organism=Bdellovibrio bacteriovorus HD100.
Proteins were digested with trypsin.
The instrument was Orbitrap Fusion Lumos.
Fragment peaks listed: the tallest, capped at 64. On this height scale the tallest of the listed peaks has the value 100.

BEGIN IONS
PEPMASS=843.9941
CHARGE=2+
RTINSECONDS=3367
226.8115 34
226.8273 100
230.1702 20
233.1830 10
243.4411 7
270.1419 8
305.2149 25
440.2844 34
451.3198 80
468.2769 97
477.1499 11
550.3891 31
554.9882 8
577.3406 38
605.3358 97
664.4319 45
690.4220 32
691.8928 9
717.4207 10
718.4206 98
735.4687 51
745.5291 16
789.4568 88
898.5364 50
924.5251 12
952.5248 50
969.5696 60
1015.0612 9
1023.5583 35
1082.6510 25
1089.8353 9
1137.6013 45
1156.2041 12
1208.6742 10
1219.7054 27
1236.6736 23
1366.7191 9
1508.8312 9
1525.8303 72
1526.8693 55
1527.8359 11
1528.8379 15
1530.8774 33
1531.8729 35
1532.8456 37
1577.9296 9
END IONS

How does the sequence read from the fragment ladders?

Since the precursor at m/z 843.9941 has charge 2+, its neutral mass is 1685.974 Da.

y ladder from the C-terminus, baseline water + proton = 19.018:
y1 451.3198: +432.3020 = K(+304.21)
y2 550.3891: +99.0693 = V
y3 664.4319: +114.0428 = N
y4 735.4687: +71.0368 = A
y5 898.5364: +163.0677 = Y
y6 969.5696: +71.0332 = A
y7 1082.6510: +113.0814 = L/I
y8 1219.7054: +137.0544 = H
Spacing between the final y ion and MH+: 467.28 = Y with the terminal +304.21

Series: b; read from: N-terminus; start: a proton (1.007):
b1 468.2769: +467.2696 = Y with the terminal +304.21
b2 605.3358: +137.0589 = H
b3 718.4206: +113.0848 = L/I
b4 789.4568: +71.0362 = A
b5 952.5248: +163.0680 = Y
b6 1023.5583: +71.0335 = A
b7 1137.6013: +114.0430 = N
b8 1236.6736: +99.0723 = V
Subtract the last b ion from the whole peptide (MH+, less water): 432.30 = K(+304.21)

The match is the peptide [+304.2071]-YHLAYANVK[+304.2071]. Its calculated mass is 1685.975 Da. Telling L from I takes more than these masses.

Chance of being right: 0.99
Fragment annotation: 305.2149 = whole tag, 440.2844 = a1, 451.3198 = y1, 468.2769 = b1, 550.3891 = y2, 577.3406 = a2, 605.3358 = b2, 664.4319 = y3, 690.4220 = a3, 718.4206 = b3, 735.4687 = y4, 789.4568 = b4, 898.5364 = y5, 924.5251 = a5, 952.5248 = b5, 969.5696 = y6, 1023.5583 = b6, 1082.6510 = y7, 1137.6013 = b7, 1208.6742 = a8, 1219.7054 = y8, 1236.6736 = b8